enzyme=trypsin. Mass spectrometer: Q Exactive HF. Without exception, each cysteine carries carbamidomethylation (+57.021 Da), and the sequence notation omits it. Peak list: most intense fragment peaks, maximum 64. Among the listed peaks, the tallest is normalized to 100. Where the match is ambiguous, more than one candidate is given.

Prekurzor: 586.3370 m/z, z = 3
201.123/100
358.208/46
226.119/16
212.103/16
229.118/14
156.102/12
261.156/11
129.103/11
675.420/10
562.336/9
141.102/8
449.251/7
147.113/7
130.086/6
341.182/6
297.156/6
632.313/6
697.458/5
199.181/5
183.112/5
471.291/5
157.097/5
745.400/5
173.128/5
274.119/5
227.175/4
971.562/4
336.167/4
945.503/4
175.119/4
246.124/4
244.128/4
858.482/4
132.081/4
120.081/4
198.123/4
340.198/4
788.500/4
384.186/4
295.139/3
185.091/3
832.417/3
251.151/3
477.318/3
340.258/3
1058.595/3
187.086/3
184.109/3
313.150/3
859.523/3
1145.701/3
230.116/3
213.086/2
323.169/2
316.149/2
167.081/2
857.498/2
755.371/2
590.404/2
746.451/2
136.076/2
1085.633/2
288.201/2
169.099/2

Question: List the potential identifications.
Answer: {"DISPQAPTHILIIPNK": 0.99}

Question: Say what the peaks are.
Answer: y1-H2O = 129.103, y1-NH3 = 130.086, internal AP-CO = 141.102, y1 = 147.113, internal SP-CO = 157.097, internal SP-H2O = 167.081, internal AP = 169.099, internal PN-CO = 184.109, internal SP = 185.091, internal PQ-CO = 198.123, internal IL-CO = 199.181, a2 = 201.123, internal PN = 212.103, internal PQ = 226.119, internal IL = 227.175, b2 = 229.118, y2-NH3 = 244.128, internal HI = 251.151, y2 = 261.156, internal SPQ-H2O = 295.139, internal PQA = 297.156, internal SPQ = 313.150, b3 = 316.149, internal PTH = 336.167, y3-H2O = 340.198, internal ILI = 340.258, y3-NH3 = 341.182, y3 = 358.208, internal SPQA = 384.186, internal PTHI = 449.251, y4 = 471.291, internal HILI = 477.318, internal PTHIL = 562.336, internal PQAPTH = 632.313, internal PTHILI = 675.420, y6 = 697.458, y10 = 1145.701

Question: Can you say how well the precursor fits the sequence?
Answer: The calculated m/z equals 586.3367; accordingly, the error equals +0.5 ppm.